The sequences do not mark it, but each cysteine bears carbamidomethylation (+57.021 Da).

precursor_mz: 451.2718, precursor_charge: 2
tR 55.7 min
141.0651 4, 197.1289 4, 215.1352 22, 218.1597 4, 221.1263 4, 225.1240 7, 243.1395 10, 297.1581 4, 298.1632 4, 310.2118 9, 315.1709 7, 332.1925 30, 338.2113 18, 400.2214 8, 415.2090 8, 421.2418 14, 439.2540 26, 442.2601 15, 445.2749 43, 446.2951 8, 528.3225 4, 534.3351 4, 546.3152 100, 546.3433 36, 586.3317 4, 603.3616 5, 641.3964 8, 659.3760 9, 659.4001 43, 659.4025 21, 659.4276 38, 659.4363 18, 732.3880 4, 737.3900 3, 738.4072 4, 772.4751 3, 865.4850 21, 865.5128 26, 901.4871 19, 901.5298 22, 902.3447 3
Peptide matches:
  ELLTINAK | secure
Modifications: none | Formula: C40H72N10O13 | Monoisotopic mass: 900.5280 Da | Protein match: DNA damage checkpoint protein rad24 (D915_003354, A0A4E0RGQ0) | Residues: 10-17 | Species: Fasciola hepatica
Peak assignments:
a2: 215.1352
b2-H2O: 225.1240
y3-NH3: 315.1709
y3: 332.1925
b3-H2O: 338.2113
internal TINA: 400.2214
b4-H2O: 439.2540
prec-H2O++: 442.2601
y4: 445.2749
y5-H2O: 528.3225
y5: 546.3152
y6-H2O: 641.3964
y6: 659.4025
b7-NH3: 738.4072
prec: 901.5298

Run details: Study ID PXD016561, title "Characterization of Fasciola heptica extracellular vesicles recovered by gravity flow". Organism of origin: Fasciola hepatica. Conditions of this sample: material: extracellular vesicles from excretory-secretory products; time: adult stage, 5 h culture; extract: gravity flow dialysis isolation. Cleaved with trypsin.